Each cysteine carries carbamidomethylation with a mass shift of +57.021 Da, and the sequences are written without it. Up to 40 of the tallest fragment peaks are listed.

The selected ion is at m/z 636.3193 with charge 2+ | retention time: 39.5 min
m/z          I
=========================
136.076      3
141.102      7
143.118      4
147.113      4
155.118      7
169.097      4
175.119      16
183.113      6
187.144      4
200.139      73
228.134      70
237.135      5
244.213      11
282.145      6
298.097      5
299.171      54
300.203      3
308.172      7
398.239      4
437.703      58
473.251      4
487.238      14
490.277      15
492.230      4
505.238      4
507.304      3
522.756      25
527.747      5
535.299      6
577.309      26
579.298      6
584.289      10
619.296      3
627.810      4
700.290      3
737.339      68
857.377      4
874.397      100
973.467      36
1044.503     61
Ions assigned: y1 +R 175.119, y4 +PAF 490.277, y5 +S 577.309, y6 +C 737.339, y7 +H 874.397, y7^2 437.703, y8 +V 973.467, y8^2 487.238, y9 +A 1044.503, y9^2 522.756, y10^2 +I 579.298, b2 +NI 228.134, b3 +A 299.171, b4 +V 398.239, b5 +H 535.299, y4-NH3 473.251, y7-NH3 857.377, b3-NH3 282.145, a2 200.139, a5 507.304, parent-NH3^2 627.810, internal PA-CO 141.102, internal PA 169.097, internal VH 237.135, internal HC 298.097, internal AVH 308.172
Putative peptide: NIAVHCSPAFR, probability 0.99
PTMs: only the fixed ones; Molecular formula: C55H86N18O15S; Theoretical neutral mass: 1270.6241 Da; Explained intensity: 91%; Cleavages seen: 8 of 10; Residues the ladder does not order: P8-F10

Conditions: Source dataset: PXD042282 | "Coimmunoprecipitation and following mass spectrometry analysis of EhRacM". Taxonomy: Entamoeba histolytica HM-1:IMSS. Protein digestion was performed with trypsin. Spectrometer: Orbitrap Fusion Lumos.